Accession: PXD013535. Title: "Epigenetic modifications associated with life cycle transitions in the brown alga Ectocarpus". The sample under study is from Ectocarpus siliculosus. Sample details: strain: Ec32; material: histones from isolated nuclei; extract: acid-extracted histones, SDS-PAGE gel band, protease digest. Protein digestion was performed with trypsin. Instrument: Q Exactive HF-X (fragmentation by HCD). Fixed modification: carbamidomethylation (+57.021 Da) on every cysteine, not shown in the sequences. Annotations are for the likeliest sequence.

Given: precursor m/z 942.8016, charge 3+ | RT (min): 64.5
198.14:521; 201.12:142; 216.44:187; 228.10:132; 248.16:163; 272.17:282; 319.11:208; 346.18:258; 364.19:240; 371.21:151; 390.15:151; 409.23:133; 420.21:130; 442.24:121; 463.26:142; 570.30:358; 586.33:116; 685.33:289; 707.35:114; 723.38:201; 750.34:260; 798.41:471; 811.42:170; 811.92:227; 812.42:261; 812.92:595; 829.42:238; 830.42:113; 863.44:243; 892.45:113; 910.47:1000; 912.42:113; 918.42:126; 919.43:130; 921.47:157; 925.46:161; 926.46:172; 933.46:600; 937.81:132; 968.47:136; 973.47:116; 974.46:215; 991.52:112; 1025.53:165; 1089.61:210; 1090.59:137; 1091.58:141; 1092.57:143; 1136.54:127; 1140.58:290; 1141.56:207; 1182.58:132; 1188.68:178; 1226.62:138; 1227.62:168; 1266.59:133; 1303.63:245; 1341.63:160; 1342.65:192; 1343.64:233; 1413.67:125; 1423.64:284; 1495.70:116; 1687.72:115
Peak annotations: y(3) +HSK = 371.21, y(4) +A = 442.24, y(6) +GA = 570.30, y(7) +D = 685.33, y(8) +L = 798.41, y(10) +NL = 1025.53, y(11) +D = 1140.58, y(12) +Y = 1303.63, y(22)^2 = 1182.58, b(2) +VT = 201.12, b(3) +Y = 364.19, b(4) +V = 463.26, b(10) = 1089.61, b(11) +V = 1188.68, b(3)-18 = 346.18, b(11)-17^2 = 586.33, b(16)-18^2 = 892.45, precursor-64^3 = 921.47
What it could be:
- VTYVLDKNGVVTSM(ox)YDNLLDGAAHSK, probability 99%
Mods: oxidation on M14
Elemental formula: C123H196N32O42S
Calculated mass: 2825.3906 Da
Precursor mass error: -2.7 ppm
Source protein: thioredoxin-dependent peroxiredoxin (Esi_0254_0022, D8LJF6)
Species: Ectocarpus siliculosus
Order taken from the database: V1-T2, L5-V10, T12-M14, N17-L18, G21-A22, H24-K26